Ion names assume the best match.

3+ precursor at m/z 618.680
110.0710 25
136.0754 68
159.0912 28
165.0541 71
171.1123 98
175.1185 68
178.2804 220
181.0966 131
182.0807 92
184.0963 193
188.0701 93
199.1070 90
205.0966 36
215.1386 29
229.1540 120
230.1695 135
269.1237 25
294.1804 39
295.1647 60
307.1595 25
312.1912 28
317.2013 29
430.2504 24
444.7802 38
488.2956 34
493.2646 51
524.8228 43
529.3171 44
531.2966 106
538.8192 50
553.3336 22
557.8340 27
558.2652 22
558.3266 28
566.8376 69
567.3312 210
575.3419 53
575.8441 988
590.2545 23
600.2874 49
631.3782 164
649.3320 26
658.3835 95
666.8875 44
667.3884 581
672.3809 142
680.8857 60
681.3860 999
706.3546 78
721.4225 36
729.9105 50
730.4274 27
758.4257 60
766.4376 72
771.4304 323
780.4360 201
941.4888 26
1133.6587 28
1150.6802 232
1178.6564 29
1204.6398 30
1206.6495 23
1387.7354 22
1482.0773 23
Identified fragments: immonium Y 136.08; y1 182.08; tag ion 230.17; internal PTL-H2O 294.18; y2 295.16; internal PTL 312.19; b1 317.20; b4++ 444.78; b5++ 488.30; y4 493.26; b3 531.30; b6++ 538.82; b7-H2O++ 558.33; b7++ 567.33; b8-H2O++ 672.38; b8++ 681.39; b9++ 729.91; b10-H2O++ 771.43; b10++ 780.44; b7 1133.66
Best candidate: [+229.1629]-SVDK[+229.1629]STGK[+100.0160]PTLY, probability 0.90
Mods: a TMT 6/10/11-plex tag on the N-terminus, a TMT 6/10/11-plex tag on K4 and succinylation on K8
Chemical formula: C77[13C]8H138N16[15N]2O27
Calculated mass: 1853.0188 Da
Matched intensity: 39%
Termini: one end was not made by the enzyme
Residues whose order the peaks leave open: V2-D3

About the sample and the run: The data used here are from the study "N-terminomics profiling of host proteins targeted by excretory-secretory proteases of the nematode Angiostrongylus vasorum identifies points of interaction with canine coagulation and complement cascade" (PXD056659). The study's record names Canis lupus familiaris and Angiostrongylus vasorum. Experimental condition: material: plasma (citrate); health: healthy; tmt channels: Angiostrongylus vasorum ESP-treated and PBS control, 5 dogs each; extract: post-polymer N-terminal peptides (TAILS). The digest was prepared with trypsin. Setup: Orbitrap Fusion Lumos, HCD.